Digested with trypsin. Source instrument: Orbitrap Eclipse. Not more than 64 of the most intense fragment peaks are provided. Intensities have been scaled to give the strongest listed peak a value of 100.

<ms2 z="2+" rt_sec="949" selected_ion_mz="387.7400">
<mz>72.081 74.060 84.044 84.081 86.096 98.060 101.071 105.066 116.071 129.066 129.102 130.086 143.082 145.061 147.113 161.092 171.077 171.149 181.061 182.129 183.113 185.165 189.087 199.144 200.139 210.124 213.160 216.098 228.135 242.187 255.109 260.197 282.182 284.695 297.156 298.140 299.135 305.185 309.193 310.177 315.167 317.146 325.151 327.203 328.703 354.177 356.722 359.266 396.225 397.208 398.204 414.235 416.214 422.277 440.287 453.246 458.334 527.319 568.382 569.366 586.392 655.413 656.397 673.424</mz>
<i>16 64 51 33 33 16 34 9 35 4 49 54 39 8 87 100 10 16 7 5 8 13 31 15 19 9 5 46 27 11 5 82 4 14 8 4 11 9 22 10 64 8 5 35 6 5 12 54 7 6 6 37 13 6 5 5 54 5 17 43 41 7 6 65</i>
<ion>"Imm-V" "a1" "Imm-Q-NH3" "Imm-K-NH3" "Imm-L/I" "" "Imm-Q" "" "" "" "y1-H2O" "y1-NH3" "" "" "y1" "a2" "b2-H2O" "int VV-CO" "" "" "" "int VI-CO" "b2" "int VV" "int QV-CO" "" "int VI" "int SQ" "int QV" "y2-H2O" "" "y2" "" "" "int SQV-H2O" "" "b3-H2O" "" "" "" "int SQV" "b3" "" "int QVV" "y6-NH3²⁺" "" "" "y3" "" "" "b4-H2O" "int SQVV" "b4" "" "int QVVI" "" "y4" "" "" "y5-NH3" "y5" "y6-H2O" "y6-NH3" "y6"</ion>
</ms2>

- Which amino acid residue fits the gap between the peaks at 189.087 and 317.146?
  The two peaks differ by 128.059; this matches glutamine (Q), residue mass 128.059.

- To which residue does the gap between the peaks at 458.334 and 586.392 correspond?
  The gap equals 128.058 and corresponds to glutamine (Q), which has a residue mass of 128.059.

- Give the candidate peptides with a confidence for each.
  TSQVVIK
Confidence: confident, 99%
Other possibilities: none

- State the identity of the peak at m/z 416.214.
  Assignment for m/z 416.214: b4, i.e. the first 4 residues (TSQV), charge 1+.

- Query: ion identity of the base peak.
  m/z 161.092 corresponds to a2, i.e. the first 2 residues (TS), charge 1+, minus CO.

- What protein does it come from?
  Translocon at the outer membrane of chloroplasts 64 (TOC64, Q9MUK5, Pisum sativum), residues 253 to 259; it is shared, with other genes numbering 1.

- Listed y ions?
  y1, y2, y3, y4, y5 and y6.